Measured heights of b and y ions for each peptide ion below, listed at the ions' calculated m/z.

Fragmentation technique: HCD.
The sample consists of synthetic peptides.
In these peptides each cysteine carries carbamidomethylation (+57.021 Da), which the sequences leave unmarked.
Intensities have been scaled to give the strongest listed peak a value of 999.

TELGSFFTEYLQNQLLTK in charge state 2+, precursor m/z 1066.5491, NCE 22
• (147.113,160) "y1"
• (231.098,340) "b2"
• (248.160,480) "y2"
• (344.182,110) "b3"
• (361.245,460) "y3"
• (401.203,90) "b4"
• (474.329,210) "y4"
• (488.235,120) "b5"
• (635.304,280) "b6"
• (716.430,430) "y6"
• (782.372,290) "b7"
• (844.489,500) "y7"
• (866.451,80) "y14^2"
• (883.420,120) "b8"
• (894.962,220) "y15^2"
• (951.504,619) "y16^2"
• (957.573,410) "y8"
• (1012.462,150) "b9"
• (1120.636,579) "y9"
• (1175.526,130) "b10"
• (1249.679,500) "y10"
• (1288.610,110) "b11"
• (1350.726,999) "y11"
• (1416.668,70) "b12"
• (1497.795,849) "y12"
• (1644.863,170) "y13"
• (1731.895,110) "y14"
• (1771.854,70) "b15"

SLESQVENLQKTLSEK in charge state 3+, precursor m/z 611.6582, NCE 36
• (147.113,529) "y1"
• (201.123,999) "b2"
• (276.155,90) "y2"
• (330.166,50) "b3"
• (363.187,390) "y3"
• (476.271,250) "y4"
• (530.803,80) "y9^2"
• (577.319,440) "y5"
• (644.859,100) "y11^2"
• (705.414,300) "y6"
• (752.404,110) "y13^2"
• (816.926,210) "y14^2"
• (833.473,310) "y7"
• (1060.600,210) "y9"
• (1189.642,320) "y10"
• (1288.711,90) "y11"

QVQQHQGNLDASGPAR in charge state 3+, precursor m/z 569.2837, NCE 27
• (172.108,30) "y3^2"
• (175.119,40) "y1"
• (200.619,20) "y4^2"
• (228.134,180) "b2"
• (244.135,50) "y5^2"
• (279.653,30) "y6^2"
• (343.209,150) "y3"
• (356.193,50) "b3"
• (375.188,20) "b6^2"
• (393.709,40) "y8^2"
• (400.230,500) "y4"
• (403.699,20) "b7^2"
• (460.720,100) "b8^2"
• (487.262,849) "y5"
• (517.262,60) "b9^2"
• (543.270,70) "y11^2"
• (558.299,889) "y6"
• (574.776,90) "b10^2"
• (610.294,40) "b11^2"
• (611.800,220) "y12^2"
• (621.310,40) "b5"
• (673.326,999) "y7"
• (675.829,80) "y13^2"
• (730.847,230) "b14^2"
• (739.858,350) "y14^2"
• (749.369,20) "b6"
• (786.410,180) "y8"
• (789.393,170) "y15^2"
• (806.390,30) "b7"
• (900.453,50) "y9"
• (920.433,40) "b8"
• (957.475,140) "y10"
• (1085.533,30) "y11"

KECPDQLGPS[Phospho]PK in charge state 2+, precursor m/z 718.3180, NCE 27
• (147.113,90) "y1"
• (244.166,829) "y2"
• (258.145,90) "b2"
• (418.175,480) "b3"
• (508.217,200) "y4"
• (509.734,130) "y9^2"
• (565.238,480) "y5"
• (589.749,360) "y10^2"
• (630.255,340) "b5"
• (678.322,430) "y6"
• (758.314,120) "b6"
• (871.398,290) "b7"
• (921.408,150) "y8"
• (928.419,250) "b8"
• (1018.461,999) "y9"
• (1178.491,380) "y10"
• (1192.470,80) "b10"
• (1289.523,180) "b11"
• (1307.534,220) "y11"

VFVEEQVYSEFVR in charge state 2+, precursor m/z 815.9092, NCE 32
• (175.119,140) "y1"
• (247.144,999) "b2"
• (274.187,40) "y2"
• (346.213,160) "b3"
• (421.256,130) "y3"
• (475.255,60) "b4"
• (550.298,80) "y4"
• (604.298,30) "b5"
• (637.330,300) "y5"
• (732.356,60) "b6"
• (800.394,709) "y6"
• (831.425,20) "b7"
• (899.462,390) "y7"
• (1027.521,370) "y8"
• (1156.563,380) "y9"
• (1285.606,470) "y10"
• (1384.674,280) "y11"
• (1531.743,20) "y12"

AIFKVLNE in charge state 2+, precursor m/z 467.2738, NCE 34
• (148.060,420) "y1"
• (185.128,519) "b2"
• (262.103,360) "y2"
• (332.197,70) "b3"
• (375.187,120) "y3"
• (474.256,110) "y4"
• (559.360,280) "b5"
• (602.351,360) "y5"
• (672.444,140) "b6"
• (749.419,999) "y6"

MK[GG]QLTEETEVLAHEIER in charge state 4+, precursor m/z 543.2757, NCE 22
• (175.119,30) "y1"
• (251.626,20) "b3^2"
• (304.162,30) "y2"
• (308.168,40) "b4^2"
• (342.177,40) "y5^2"
• (358.692,320) "b5^2"
• (374.186,60) "b2"
• (377.696,90) "y6^2"
• (399.547,120) "y10^3"
• (417.246,20) "y3"
• (423.213,110) "b6^2"
• (434.238,210) "y7^2"
• (442.561,20) "y11^3"
• (483.772,380) "y8^2"
• (485.576,40) "y12^3"
• (487.734,140) "b7^2"
• (502.244,100) "b3"
• (519.258,160) "y13^3"
• (538.258,100) "b8^2"
• (546.288,50) "y4"
• (548.293,450) "y9^2"
• (598.817,999) "y10^2"
• (602.779,40) "b9^2"
• (615.328,310) "b4"
• (663.338,859) "y11^2"
• (680.352,90) "y16^3"
• (683.347,70) "y5"
• (716.376,200) "b5"
• (727.860,969) "y12^2"
• (744.374,30) "b12^2"
• (754.384,60) "y6"
• (778.384,190) "y13^2"
• (834.926,20) "y14^2"
• (845.419,140) "b6"
• (867.468,50) "y7"
• (974.461,60) "b7"

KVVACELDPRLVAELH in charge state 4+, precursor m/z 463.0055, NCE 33
• (156.077,689) "y1"
• (228.171,20) "b2"
• (269.161,130) "y2"
• (327.239,110) "b3"
• (398.203,10) "y3"
• (398.276,130) "b4"
• (467.777,999) "y8^2"
• (469.241,20) "y4"
• (525.291,30) "y9^2"
• (558.307,70) "b5"
• (581.833,40) "y10^2"
• (646.354,30) "y11^2"
• (687.349,80) "b6"

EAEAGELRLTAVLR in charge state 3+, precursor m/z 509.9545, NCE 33
• (175.119,90) "y1"
• (201.087,110) "b2"
• (288.203,20) "y2"
• (330.130,20) "b3"
• (387.271,40) "y3"
• (414.774,60) "y7^2"
• (458.309,80) "y4"
• (471.316,380) "y8^2"
• (535.838,110) "y9^2"
• (559.356,60) "y5"
• (564.348,999) "y10^2"
• (599.867,869) "y11^2"
• (664.388,450) "y12^2"
• (672.440,50) "y6"
• (699.907,80) "y13^2"

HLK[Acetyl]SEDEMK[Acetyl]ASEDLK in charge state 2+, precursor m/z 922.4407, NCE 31
• (147.113,260) "y1"
• (251.150,999) "b2"
• (260.197,420) "y2"
• (375.224,230) "y3"
• (421.256,200) "b3"
• (504.266,50) "y4"
• (591.298,290) "y5"
• (591.777,130) "b9^2"
• (637.330,40) "b5"
• (662.336,310) "y6"
• (752.357,160) "b6"
• (832.441,170) "y7"
• (881.400,190) "b7"
• (963.482,120) "y8"
• (1012.440,260) "b8"
• (1092.524,140) "y9"
• (1182.546,250) "b9"
• (1207.551,50) "y10"
• (1253.583,210) "b10"
• (1336.594,60) "y11"
• (1340.615,50) "b11"
• (1423.626,330) "y12"
• (1469.658,50) "b12"
• (1584.685,180) "b13"
• (1593.731,430) "y13"

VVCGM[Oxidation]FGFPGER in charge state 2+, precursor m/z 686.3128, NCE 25
• (175.119,50) "y1"
• (199.144,240) "b2"
• (359.175,200) "b3"
• (361.183,40) "y3"
• (416.196,40) "b4"
• (458.236,839) "y4"
• (478.718,30) "y8^2"
• (563.232,70) "b5"
• (587.244,999) "y10^2"
• (605.304,120) "y5"
• (636.779,150) "y11^2"
• (662.326,360) "y6"
• (710.300,50) "b6"
• (767.321,40) "b7"
• (809.394,280) "y7"
• (914.390,140) "b8"
• (956.429,80) "y8"
• (1013.451,350) "y9"
• (1173.482,410) "y10"
• (1272.550,10) "y11"

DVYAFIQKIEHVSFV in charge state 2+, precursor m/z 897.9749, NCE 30
• (118.086,29) "y1"
• (215.103,521) "b2"
• (265.155,319) "y2"
• (352.187,72) "y3"
• (378.166,999) "b3"
• (449.203,999) "b4"
• (451.255,29) "y4"
• (588.314,246) "y5"
• (596.271,449) "b5"
• (672.851,767) "b11^2"
• (673.877,72) "y11^2"
• (709.356,232) "b6"
• (717.357,159) "y6"
• (722.385,304) "b12^2"
• (765.901,203) "b13^2"
• (790.927,145) "y13^2"
• (830.441,246) "y7"
• (837.414,43) "b7"
• (839.435,130) "b14^2"
• (958.536,261) "y8"
• (1078.593,145) "b9"
• (1086.594,217) "y9"
• (1199.678,319) "y10"
• (1207.636,391) "b10"
• (1344.695,101) "b11"
• (1346.747,261) "y11"
• (1417.784,159) "y12"
• (1443.763,58) "b12"
• (1530.795,72) "b13"
• (1580.847,58) "y13"

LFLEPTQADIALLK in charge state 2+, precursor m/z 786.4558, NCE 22
• (147.113,20) "y1"
• (260.197,30) "y2"
• (261.160,370) "b2"
• (373.281,20) "y3"
• (374.244,240) "b3"
• (444.318,20) "y4"
• (503.286,410) "b4"
• (535.316,340) "y10^2"
• (557.402,20) "y5"
• (599.838,90) "y11^2"
• (600.339,40) "b5"
• (656.380,170) "y12^2"
• (672.429,20) "y6"
• (729.914,50) "y13^2"
• (743.466,50) "y7"
• (829.445,20) "b7"
• (871.525,20) "y8"
• (972.572,30) "y9"
• (1069.625,999) "y10"
• (1198.668,180) "y11"
• (1311.752,120) "y12"
• (1312.715,60) "b12"